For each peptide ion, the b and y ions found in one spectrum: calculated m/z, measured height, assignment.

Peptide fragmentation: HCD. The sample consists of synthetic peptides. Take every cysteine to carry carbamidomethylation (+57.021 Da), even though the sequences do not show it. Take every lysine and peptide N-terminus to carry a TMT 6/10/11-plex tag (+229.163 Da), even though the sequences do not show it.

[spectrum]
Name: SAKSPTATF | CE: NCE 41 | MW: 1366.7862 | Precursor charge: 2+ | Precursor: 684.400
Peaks
* 166.086 -> 1300 <y(1)>
* 267.134 -> 1200 <y(2)>
* 317.202 -> 2400 <b(1)>
* 388.239 -> 2300 <b(2)>
* 416.768 -> 4399 <b(4)++>
* 465.295 -> 400 <b(5)++>
* 515.818 -> 9999 <b(6)++>
* 536.271 -> 800 <y(5)>
* 551.337 -> 5000 <b(7)++>
* 601.861 -> 1800 <b(8)++>
* 623.304 -> 300 <y(6)>
* 745.497 -> 1400 <b(3)>
* 832.529 -> 1100 <b(4)>
* 980.561 -> 400 <y(7)>
* 1030.630 -> 700 <b(6)>
* 1051.599 -> 800 <y(8)>
* 1101.667 -> 100 <b(7)>

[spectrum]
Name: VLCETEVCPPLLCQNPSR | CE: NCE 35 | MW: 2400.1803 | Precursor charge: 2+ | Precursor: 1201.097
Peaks
* 175.119 -> 1100 <y(1)>
* 262.151 -> 200 <y(2)>
* 329.239 -> 9101 <b(1)>
* 359.204 -> 2500 <y(3)>
* 442.323 -> 5000 <b(2)>
* 473.247 -> 1200 <y(4)>
* 601.305 -> 800 <y(5)>
* 602.353 -> 2900 <b(3)>
* 731.396 -> 3701 <b(4)>
* 761.336 -> 1600 <y(6)>
* 832.444 -> 2300 <b(5)>
* 874.420 -> 1500 <y(7)>
* 961.486 -> 7402 <b(6)>
* 987.504 -> 400 <y(8)>
* 1060.555 -> 5200 <b(7)>
* 1084.557 -> 1700 <y(9)>
* 1181.609 -> 9999 <y(10)>
* 1220.585 -> 5898 <b(8)>
* 1317.638 -> 300 <b(9)>
* 1341.640 -> 5698 <y(11)>
* 1440.709 -> 2900 <y(12)>
* 1527.775 -> 400 <b(11)>
* 1569.751 -> 1500 <y(13)>
* 1640.859 -> 300 <b(12)>
* 1670.799 -> 1999 <y(14)>
* 1799.841 -> 800 <y(15)>
* 1959.872 -> 1100 <y(16)>

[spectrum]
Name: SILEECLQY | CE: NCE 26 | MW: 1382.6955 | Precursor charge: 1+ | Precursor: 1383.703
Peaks
* 317.202 -> 400 <b(1)>
* 430.286 -> 1400 <b(2)>
* 543.370 -> 1999 <b(3)>
* 672.413 -> 3501 <b(4)>
* 801.456 -> 4499 <b(5)>
* 954.424 -> 200 <y(7)>
* 961.486 -> 5698 <b(6)>
* 1067.508 -> 100 <y(8)>
* 1074.570 -> 7201 <b(7)>
* 1202.629 -> 9999 <b(8)>

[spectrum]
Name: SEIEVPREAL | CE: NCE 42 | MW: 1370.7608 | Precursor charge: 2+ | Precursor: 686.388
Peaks
* 132.102 -> 1100 <y(1)>
* 203.139 -> 700 <y(2)>
* 317.202 -> 2300 <b(1)>
* 446.245 -> 5600 <b(2)>
* 488.283 -> 300 <y(4)>
* 520.801 -> 1100 <b(7)++>
* 559.329 -> 3300 <b(3)>
* 585.336 -> 3200 <y(5)>
* 620.840 -> 300 <b(9)++>
* 684.404 -> 2199 <y(6)>
* 688.371 -> 9999 <b(4)>
* 787.440 -> 3401 <b(5)>
* 813.446 -> 1000 <y(7)>
* 884.493 -> 200 <b(6)>
* 926.531 -> 1000 <y(8)>
* 1055.573 -> 400 <y(9)>

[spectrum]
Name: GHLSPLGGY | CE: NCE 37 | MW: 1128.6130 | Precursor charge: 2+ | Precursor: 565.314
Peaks
* 182.081 -> 3200 <y(1)>
* 239.103 -> 1600 <y(2)>
* 287.192 -> 900 <b(1)>
* 296.124 -> 400 <y(3)>
* 312.687 -> 6601 <b(4)++>
* 361.213 -> 5400 <b(5)++>
* 409.208 -> 400 <y(4)>
* 417.755 -> 300 <b(6)++>
* 424.251 -> 7499 <b(2)>
* 446.266 -> 400 <b(7)++>
* 474.777 -> 400 <b(8)++>
* 506.261 -> 1300 <y(5)>
* 537.335 -> 5000 <b(3)>
* 593.293 -> 200 <y(6)>
* 624.367 -> 9999 <b(4)>
* 721.419 -> 300 <b(5)>
* 834.503 -> 600 <b(6)>
* 891.525 -> 400 <b(7)>
* 948.546 -> 300 <b(8)>

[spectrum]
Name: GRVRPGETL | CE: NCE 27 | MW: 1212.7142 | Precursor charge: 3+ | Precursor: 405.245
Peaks
* 132.102 -> 9999 <y(1)>
* 222.150 -> 3947 <b(2)++>
* 233.150 -> 5265 <y(2)>
* 349.735 -> 3947 <b(4)++>
* 426.772 -> 1316 <b(6)++>
* 491.293 -> 5790 <b(7)++>
* 516.266 -> 1316 <y(5)>
* 541.817 -> 2633 <b(8)++>
* 771.436 -> 790 <y(7)>

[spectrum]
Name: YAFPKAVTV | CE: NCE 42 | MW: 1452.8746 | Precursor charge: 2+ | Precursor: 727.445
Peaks
* 219.134 -> 500 <y(2)>
* 393.234 -> 7900 <b(1)>
* 464.271 -> 9999 <b(2)>
* 533.328 -> 3899 <b(5)++>
* 568.847 -> 3899 <b(6)++>
* 611.339 -> 7099 <b(3)>
* 618.381 -> 1200 <b(7)++>
* 668.905 -> 400 <b(8)++>
* 746.497 -> 500 <y(5)>
* 843.550 -> 4899 <y(6)>
* 990.619 -> 700 <y(7)>
* 1061.656 -> 600 <y(8)>
* 1065.650 -> 100 <b(5)>